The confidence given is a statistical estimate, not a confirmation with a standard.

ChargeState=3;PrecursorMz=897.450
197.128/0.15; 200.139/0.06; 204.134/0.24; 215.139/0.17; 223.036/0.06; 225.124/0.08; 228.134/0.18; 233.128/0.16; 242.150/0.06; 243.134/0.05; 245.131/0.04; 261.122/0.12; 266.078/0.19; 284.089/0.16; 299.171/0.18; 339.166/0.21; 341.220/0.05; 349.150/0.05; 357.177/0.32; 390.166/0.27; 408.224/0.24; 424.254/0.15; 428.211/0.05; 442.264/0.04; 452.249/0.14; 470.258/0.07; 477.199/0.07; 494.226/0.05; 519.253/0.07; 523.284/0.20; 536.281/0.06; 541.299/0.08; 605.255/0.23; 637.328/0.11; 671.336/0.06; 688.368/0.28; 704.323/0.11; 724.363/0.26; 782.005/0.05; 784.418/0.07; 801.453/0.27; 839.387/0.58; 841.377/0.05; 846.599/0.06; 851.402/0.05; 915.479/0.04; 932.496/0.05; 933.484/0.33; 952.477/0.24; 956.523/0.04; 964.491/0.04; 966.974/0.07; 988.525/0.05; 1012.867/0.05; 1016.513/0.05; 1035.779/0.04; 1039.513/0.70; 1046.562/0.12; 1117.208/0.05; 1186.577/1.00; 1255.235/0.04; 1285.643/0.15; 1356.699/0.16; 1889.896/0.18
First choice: EINIAFLPYESQVFSLDSTQGFGK
Confidence: 99%
PTMs: none; Chemical formula: C124H184N28O39; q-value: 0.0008; Protein match: Syntaxin binding protein 1 (NEMVEDRAFT_v1g98056, A7RYS1); Position in protein: 99-122; Taxon: Nematostella vectensis; Residues the ladder does not order: E1-I2, P8-Q12, G21-F22, G23-K24
Interpreted peaks: 204.134 (y2), 408.224 (y4), 536.281 (y5), 637.328 (y6), 724.363 (y7), 839.387 (y8), 952.477 (y9), 1039.513 (y10), 1186.577 (y11), 1285.643 (y12), 1889.896 (y17), 243.134 (b2), 357.177 (b3), 470.258 (b4), 541.299 (b5), 688.368 (b6), 801.453 (b7), 519.253 (y5-NH3), 225.124 (b2-H2O), 339.166 (b3-H2O), 452.249 (b4-H2O), 523.284 (b5-H2O), 671.336 (b6-NH3), 784.418 (b7-NH3), 215.139 (a2), 442.264 (a4), 200.139 (int(IN-CO)), 228.134 (int(IN)), 233.128 (int(PY-CO)), 261.122 (int(PY)), 299.171 (int(NIA)), 341.220 (int(INI)), 390.166 (int(PYE)), 477.199 (int(PYES)), 605.255 (int(PYESQ)), 704.323 (int(PYESQV))

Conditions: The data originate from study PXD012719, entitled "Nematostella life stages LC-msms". The sample material stems from Nematostella vectensis. Cleaved with trypsin. Source instrument: Q Exactive. The peak lists were processed by MaxQuant, which moves fragments of known charge to their 1+ m/z.